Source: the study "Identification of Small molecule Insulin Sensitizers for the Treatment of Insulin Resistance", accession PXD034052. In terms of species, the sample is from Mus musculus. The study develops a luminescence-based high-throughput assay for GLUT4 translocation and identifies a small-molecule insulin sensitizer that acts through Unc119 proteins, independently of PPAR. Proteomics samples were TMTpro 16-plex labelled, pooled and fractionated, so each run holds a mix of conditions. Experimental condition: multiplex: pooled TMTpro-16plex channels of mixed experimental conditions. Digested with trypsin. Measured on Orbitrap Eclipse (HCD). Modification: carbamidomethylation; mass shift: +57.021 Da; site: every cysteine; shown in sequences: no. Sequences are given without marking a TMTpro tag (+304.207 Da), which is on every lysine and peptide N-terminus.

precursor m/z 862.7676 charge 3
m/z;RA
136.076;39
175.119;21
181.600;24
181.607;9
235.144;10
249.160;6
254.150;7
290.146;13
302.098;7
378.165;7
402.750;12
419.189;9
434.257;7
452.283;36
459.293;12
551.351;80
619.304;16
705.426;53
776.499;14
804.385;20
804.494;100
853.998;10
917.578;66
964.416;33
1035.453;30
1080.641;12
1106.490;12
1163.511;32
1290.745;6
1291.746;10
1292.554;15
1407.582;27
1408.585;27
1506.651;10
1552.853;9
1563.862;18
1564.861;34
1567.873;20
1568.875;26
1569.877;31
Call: FVPGVIYVDEGAACGQSLEDR
Match confidence: 0.99
Elemental formula: C107[13C]7H177N27[15N]2O37S
Calculated mass: 2585.2756 Da
Precursor error: +2.1 ppm
Bond coverage: 17 of 20
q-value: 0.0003
Organism: Mus musculus
Observed mass: 2585.281 Da
Explained peaks: 136.076 [Y immonium] | 175.119 [y1] | 254.150 [internal VPG] | 290.146 [y2] | 302.098 [internal DEG] | 378.165 [internal YVD] | 419.189 [y3] | 452.283 [b1] | 551.351 [b2] | 619.304 [y5] | 705.426 [b4] | 776.499 [a5] | 804.385 [y7] | 804.494 [b5] | 917.578 [b6] | 964.416 [y8] | 1035.453 [y9] | 1080.641 [b7] | 1106.490 [y10] | 1163.511 [y11] | 1292.554 [y12] | 1407.582 [y13] | 1408.585 [y13 13C] | 1506.651 [y14]